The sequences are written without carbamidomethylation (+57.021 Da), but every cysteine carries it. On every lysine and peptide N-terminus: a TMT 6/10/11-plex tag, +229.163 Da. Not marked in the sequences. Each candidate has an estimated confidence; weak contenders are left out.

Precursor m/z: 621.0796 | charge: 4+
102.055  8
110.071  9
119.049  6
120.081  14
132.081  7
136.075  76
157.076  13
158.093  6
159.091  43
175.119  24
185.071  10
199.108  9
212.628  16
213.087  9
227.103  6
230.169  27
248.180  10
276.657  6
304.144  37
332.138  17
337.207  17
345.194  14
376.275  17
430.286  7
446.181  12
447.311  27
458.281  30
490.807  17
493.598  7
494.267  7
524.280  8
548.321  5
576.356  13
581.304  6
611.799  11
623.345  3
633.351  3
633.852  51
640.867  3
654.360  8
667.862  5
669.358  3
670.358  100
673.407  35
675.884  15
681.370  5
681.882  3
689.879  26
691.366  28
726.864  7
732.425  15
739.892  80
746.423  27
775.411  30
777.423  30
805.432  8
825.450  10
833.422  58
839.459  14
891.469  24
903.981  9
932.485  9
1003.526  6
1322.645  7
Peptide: DIPDYVAPDGNDKVTFTR [0.99]
Elemental formula: C105[13C]8H175N25[15N]2O35; Matched intensity: 56%; Bonds covered: 13 of 17; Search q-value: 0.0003; Order not fixed by the main ion series: P3-D4, G10-N11, T15-T17
Labelled peaks: 670.358: b4, 739.892: y11^2, 136.075: imm(Y), 833.422: b5, 633.852: y9^2, 673.407: internal-DKVT, 775.411: y12^2, 458.281: b2, 691.366: y10^2, 230.169: intact tag, 175.119: y1, 490.807: y6^2, 120.081: imm(F), 345.194: b1, 932.485: b6, 213.087: internal-PD, 805.432: a5, 524.280: y4, 493.598: y11^3, 430.286: a2, 1003.526: b7, 158.093: y1-NH3, 548.321: y7^2, 623.345: y5

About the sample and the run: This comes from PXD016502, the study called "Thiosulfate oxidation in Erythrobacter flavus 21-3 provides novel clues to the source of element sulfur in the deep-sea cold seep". The sample comes from Qipengyuania flava. Proteins were cut into peptides with trypsin. Precursors were fragmented using HCD; instrument: Q Exactive Plus.